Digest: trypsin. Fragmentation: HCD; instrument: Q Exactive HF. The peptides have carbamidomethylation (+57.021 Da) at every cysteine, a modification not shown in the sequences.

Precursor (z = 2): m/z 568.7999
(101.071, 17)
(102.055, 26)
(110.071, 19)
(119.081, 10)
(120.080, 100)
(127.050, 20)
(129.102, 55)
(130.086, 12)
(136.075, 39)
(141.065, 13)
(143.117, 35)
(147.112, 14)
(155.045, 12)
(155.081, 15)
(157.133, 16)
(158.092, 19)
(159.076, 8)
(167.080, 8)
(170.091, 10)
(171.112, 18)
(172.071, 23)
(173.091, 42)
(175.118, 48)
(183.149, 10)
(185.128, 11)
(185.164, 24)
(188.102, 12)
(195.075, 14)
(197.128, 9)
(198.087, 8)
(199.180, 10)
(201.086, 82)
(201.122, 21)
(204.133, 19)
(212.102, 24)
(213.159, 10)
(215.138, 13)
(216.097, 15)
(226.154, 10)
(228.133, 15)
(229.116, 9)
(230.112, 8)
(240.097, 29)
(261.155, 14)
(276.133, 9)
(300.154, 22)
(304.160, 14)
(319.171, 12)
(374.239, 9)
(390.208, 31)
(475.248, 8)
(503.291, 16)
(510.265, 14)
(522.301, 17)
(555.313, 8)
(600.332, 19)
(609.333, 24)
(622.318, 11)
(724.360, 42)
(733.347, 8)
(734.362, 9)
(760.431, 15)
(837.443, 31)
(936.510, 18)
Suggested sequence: AEVIDVFTSR (confidence 0.99)
PTMs: none
Elemental formula: C50H81N13O17
Error: -1.8 ppm
Intensity explained: 36%
Neutral mass: 1135.585 Da
Ion assignments:
175.12  y1+
510.27  y4+
609.33  y5+
724.36  y6+
837.44  y7+
936.51  y8+
201.09  b2+
300.15  b3+
158.09  y1-NH3+
173.09  a2+
102.06  immonium E
120.08  immonium F